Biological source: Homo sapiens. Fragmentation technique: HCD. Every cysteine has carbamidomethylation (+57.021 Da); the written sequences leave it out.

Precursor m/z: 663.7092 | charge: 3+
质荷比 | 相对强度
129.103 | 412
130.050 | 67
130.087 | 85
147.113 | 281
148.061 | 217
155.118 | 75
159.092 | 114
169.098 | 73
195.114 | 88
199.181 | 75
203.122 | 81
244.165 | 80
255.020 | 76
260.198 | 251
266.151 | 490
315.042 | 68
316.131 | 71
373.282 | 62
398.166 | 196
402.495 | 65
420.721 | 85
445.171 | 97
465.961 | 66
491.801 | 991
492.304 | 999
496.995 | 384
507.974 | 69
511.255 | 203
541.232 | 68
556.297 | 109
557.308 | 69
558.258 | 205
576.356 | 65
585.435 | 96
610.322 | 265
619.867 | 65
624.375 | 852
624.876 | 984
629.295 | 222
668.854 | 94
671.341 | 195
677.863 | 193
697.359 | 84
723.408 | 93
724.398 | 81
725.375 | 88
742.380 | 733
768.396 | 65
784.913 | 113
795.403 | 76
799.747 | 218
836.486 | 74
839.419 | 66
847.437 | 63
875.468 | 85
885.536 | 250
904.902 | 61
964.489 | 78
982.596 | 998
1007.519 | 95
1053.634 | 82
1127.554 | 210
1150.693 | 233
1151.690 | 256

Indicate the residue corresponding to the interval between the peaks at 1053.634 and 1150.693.
For a gap of 97.059, the match is proline (P), with residue mass 97.053.

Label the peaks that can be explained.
{"y9++ M+1": 492.304, "y9": 982.596, "y9++": 491.801, "y12++ M+1": 624.876, "y12++": 624.375, "b6": 742.380, "internal APP": 266.151, "y1-H2O": 129.103, "y1": 147.113, "internal PGQDLV": 610.322, "y11 M+1": 1151.690, "y2": 260.198, "y8": 885.536, "y11": 1150.693, "b4": 558.258, "internal PGQDL": 511.255, "internal PGQD": 398.166, "b5": 671.341, "imm W": 159.092, "b3": 445.171, "y5": 585.435, "b9": 1007.519, "internal PP": 195.114, "y1-NH3": 130.087, "y10": 1053.634, "internal AP": 169.098, "b2": 316.131, "y3": 373.282}

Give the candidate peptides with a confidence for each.
WEELLAPPAPGQDLVILK
Match probability: 0.99

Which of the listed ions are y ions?
y1, y2, y3, y5, y8, y9, y10, y11 and y12.

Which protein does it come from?
ATPase PAAT (PAAT, Q9H8K7), residues 45 to 62.

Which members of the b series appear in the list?
b2, b3, b4, b5, b6 and b9.

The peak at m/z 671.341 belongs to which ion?
The peak at m/z 671.341 is the ion b5, which here means the first 5 residues (WEELL), charge 1+.